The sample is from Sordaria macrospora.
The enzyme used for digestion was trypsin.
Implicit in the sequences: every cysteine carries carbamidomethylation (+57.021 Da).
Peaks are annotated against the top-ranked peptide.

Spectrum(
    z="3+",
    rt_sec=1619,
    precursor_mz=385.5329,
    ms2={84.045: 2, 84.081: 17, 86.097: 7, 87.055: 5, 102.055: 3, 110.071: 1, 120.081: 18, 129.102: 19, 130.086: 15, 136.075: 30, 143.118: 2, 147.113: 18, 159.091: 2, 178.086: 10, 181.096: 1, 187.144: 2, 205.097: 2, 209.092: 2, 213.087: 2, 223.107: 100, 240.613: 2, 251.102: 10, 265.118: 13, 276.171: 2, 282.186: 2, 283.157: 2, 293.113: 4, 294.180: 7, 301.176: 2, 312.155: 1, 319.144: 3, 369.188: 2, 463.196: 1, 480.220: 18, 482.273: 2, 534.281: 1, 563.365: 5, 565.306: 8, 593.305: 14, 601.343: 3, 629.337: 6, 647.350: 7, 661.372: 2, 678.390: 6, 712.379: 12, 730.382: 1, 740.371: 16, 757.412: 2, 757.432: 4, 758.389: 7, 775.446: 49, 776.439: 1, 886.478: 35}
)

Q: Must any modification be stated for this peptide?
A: No modifications to list.

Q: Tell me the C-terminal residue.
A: K = lysine.

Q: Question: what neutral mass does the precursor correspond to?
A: It comes to 1153.577 Da, via (m/z − 1.00728) × 3.

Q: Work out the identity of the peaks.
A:
* 147.113 = y1 +K
* 294.180 = y2 +F
* 563.365 = y4 +RI
* 282.186 = y4^2
* 678.390 = y5 +D
* 775.446 = y6 +P
* 534.281 = y8^2 +YE
* 251.102 = b2 +SY
* 129.102 = y1-18
* 130.086 = y1-17
* 276.171 = y2-18
* 757.432 = y6-18
* 886.478 = y7-18
* 223.107 = a2
* 213.087 = int PD
* 265.118 = int YE-28
* 293.113 = int YE
* 369.188 = int PDR
* 482.273 = int PDRI
* 629.337 = int PDRIF
* 84.045 = immonium E-18
* 84.081 = immonium K-17
* 86.097 = immonium L/I
* 102.055 = immonium E
* 120.081 = immonium F
* 136.075 = immonium Y

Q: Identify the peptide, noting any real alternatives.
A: SYEPDRIFK
How sure: very strong, 99%

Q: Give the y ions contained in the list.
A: y1, y2, y4, y5, y6 and y8.

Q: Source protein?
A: Phosphoketolase (SMACR_06396, A0A8S8ZI62), residues 350 to 358.

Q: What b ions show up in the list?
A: b2.

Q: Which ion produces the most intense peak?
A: The ion at m/z 223.107 is a2, corresponding to the first 2 residues (SY), charge 1+, minus CO.